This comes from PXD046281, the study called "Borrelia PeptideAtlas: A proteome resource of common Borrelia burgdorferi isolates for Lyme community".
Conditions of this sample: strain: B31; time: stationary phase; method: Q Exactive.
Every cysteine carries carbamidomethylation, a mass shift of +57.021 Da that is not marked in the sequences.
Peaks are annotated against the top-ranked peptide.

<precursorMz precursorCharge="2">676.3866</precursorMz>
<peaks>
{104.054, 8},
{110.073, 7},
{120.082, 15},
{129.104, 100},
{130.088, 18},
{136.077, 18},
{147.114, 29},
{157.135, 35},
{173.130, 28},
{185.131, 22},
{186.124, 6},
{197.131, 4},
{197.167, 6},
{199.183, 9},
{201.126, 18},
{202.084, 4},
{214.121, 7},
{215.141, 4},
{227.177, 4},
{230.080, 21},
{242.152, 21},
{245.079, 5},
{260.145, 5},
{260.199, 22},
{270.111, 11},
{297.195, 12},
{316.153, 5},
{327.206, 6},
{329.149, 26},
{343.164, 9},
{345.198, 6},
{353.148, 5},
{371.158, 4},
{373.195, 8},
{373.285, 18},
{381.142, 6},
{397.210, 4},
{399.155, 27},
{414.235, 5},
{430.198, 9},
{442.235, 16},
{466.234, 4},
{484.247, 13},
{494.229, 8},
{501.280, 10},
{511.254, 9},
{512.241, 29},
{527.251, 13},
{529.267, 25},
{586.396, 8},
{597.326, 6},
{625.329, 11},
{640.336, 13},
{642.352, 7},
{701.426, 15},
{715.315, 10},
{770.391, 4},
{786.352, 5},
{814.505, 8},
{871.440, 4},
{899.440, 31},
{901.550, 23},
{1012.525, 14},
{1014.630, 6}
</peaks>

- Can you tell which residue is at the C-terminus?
  Lysine, K.

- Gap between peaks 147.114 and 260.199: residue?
  The spacing of 113.085 matches leucine or isoleucine (L/I), whose residue mass is 113.084.

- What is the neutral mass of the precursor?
  Neutral mass = 2 × (m/z − 1.00728) = 1350.759 Da.

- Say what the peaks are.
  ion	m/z
y1-H2O	129.104
y1-NH3	130.088
y1	147.114
a2	173.130
b2	201.126
y2	260.199
b3	316.153
b5	527.251
b6	640.336

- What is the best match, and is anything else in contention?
  SIN[Deamidated]PNLQNIPIK
Conf.: 0.90
Runners-up: SINPN[Deamidated]LQNIPIK, 0.05
Too few site-determining ions to place the modification firmly.

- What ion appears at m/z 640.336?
  At m/z 640.336: b6, corresponding to the first 6 residues (SINPNL), charge 1+.

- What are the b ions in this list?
  b2, b3, b5 and b6.

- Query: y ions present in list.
  y1 and y2.